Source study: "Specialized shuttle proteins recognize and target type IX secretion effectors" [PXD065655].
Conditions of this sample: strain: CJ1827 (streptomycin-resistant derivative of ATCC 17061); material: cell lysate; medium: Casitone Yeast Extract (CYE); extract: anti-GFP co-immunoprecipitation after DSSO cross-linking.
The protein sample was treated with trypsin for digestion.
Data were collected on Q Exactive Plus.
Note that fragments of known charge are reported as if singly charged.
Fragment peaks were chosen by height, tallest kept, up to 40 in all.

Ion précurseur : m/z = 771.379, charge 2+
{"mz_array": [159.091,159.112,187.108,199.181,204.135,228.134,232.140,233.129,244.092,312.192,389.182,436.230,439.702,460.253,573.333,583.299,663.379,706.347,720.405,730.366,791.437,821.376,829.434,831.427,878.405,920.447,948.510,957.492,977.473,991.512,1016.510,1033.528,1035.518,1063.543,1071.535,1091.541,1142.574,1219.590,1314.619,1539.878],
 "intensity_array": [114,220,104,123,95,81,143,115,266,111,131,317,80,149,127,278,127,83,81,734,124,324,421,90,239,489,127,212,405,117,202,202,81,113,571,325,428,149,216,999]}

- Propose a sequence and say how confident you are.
  GVAD[Carbamidomethyl]ANQVFFGFGR
Assignment confidence: good

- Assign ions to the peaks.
  228.13  b3
232.14  y2
436.23  y4
583.30  y5
730.37  y6
829.43  y7
957.49  y8
1071.54  y9
1142.57  y10
1314.62  y11

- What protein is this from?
  TonB-dependent Receptor Plug Domain (SAMN05444388_10978, A0A1M5S0F2), residues 919 to 932.

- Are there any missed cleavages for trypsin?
  No.

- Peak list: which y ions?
  y2, y4, y5, y6, y7, y8, y9, y10 and y11.